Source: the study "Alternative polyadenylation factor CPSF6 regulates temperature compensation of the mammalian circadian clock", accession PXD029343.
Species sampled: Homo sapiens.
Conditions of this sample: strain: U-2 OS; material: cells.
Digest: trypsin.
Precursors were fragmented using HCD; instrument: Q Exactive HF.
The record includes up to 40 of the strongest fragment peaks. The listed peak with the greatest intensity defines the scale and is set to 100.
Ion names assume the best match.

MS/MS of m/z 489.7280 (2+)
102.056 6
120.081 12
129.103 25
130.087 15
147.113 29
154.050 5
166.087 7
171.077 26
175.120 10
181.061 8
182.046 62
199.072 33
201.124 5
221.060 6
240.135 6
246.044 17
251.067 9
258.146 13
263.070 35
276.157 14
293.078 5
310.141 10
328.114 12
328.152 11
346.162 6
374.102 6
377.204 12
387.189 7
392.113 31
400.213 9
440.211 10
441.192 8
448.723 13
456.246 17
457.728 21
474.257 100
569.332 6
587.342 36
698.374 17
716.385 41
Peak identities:
| m/z | ion |
|---|---|
| 147.113 | y1 +K |
| 276.157 | y2 +E |
| 377.204 | y3 +T |
| 474.257 | y4 +P |
| 587.342 | y5 +L |
| 716.385 | y6 +E |
| 263.070 | b2 +DM(+15.99) |
| 392.113 | b3 +E |
| 129.103 | y1-H2O |
| 130.087 | y1-NH3 |
| 258.146 | y2-H2O |
| 456.246 | y4-H2O |
| 569.332 | y5-H2O |
| 698.374 | y6-H2O |
| 199.072 | b2-CH4SO |
| 328.114 | b3-CH4SO |
| 374.102 | b3-H2O |
| 457.728 | p-CH4SO 2+ |
| 310.141 | int(PTE-H2O) |
| 328.152 | int(PTE) |
| 102.056 | immonium E |
Top candidate: DM(+15.99)ELPTEK
How sure: secure
Modified residues: oxidation on M2
Theoretical neutral mass: 977.4376 Da
Error: +4.0 ppm
Intensity explained: 68%
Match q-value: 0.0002
Protein: Microtubule-associated protein 4 (MAP4, P27816)
Position in protein: 305-312
Organism: Homo sapiens
Observed mass: 977.441 Da